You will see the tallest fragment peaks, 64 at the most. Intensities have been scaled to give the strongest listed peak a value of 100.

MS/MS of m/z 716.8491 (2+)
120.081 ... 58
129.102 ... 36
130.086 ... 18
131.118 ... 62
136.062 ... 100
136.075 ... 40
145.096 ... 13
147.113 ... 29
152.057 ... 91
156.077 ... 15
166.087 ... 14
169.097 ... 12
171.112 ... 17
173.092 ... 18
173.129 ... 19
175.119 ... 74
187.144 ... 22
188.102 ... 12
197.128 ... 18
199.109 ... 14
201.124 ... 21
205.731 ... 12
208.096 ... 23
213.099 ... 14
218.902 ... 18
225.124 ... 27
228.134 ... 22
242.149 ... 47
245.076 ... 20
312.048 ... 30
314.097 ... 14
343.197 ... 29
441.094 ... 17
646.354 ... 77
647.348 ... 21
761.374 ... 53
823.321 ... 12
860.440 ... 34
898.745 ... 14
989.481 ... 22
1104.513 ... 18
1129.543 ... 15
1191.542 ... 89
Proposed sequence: IQSDEVDTQIER - 99%
Modified residues: none
Calculated mass: 1431.6842 Da
Mass error: -0.4 ppm
Bond coverage: 8 of 11
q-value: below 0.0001
Source protein: Phosphoenolpyruvate-protein phosphotransferase (ptsI, B4EZR7)
Position in protein: 31-42
Neutral mass: 1431.684 Da
Stretches of unproven order: I1-Q2, T8-I10
Fragment matches:
| m/z | ion |
|---|---|
| 175.119 | y(1) |
| 646.354 | y(5) |
| 761.374 | y(6) |
| 860.440 | y(7) |
| 989.481 | y(8) |
| 1104.513 | y(9) |
| 1191.542 | y(10) |
| 242.149 | b(2) |
| 1129.543 | b(10) |
| 225.124 | b(2)-NH3 |
| 343.197 | int(TQI) |

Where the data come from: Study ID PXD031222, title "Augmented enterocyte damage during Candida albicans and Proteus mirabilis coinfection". Species listed for the study: Candida albicans and Proteus mirabilis HI4320. Conditions of this sample: strain: HI4320; medium: KBM cell culture medium; treatment: none (unconditioned medium); time: 5 h. The peptides come from proteins digested with trypsin. Tandem mass spectra were obtained on Q Exactive HF.